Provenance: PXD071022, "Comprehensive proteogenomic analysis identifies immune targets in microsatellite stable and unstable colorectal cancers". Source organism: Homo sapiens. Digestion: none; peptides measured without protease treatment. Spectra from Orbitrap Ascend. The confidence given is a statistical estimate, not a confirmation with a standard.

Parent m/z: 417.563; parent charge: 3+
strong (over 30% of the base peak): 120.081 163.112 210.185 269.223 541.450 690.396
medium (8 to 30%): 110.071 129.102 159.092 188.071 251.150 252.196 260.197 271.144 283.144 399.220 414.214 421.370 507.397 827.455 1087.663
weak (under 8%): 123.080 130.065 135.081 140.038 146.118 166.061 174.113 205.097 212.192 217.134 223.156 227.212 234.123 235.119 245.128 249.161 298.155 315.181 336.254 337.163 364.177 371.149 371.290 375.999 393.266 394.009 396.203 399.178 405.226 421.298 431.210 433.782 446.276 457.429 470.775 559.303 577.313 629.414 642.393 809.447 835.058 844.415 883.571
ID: FYIHPFWKL, confident
Modified residues: none
Elemental formula: C67H87N13O11
Theoretical neutral mass: 1249.6648 Da
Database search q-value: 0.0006
Source protein: Inositol 1,4,5-trisphosphate-gated calcium channel ITPR2 (ITPR2, Q14571)
Taxon: Homo sapiens
Measured neutral mass: 1249.667 Da
Annotated peaks:
immonium H 110.071
immonium F 120.081
immonium W 159.092
y2 260.197
a2 283.144
internal-YIH 414.214
internal-PFW 431.210
y3 446.276
y7^2 470.775
internal-PFWK 559.303
y5 690.396
y6 827.455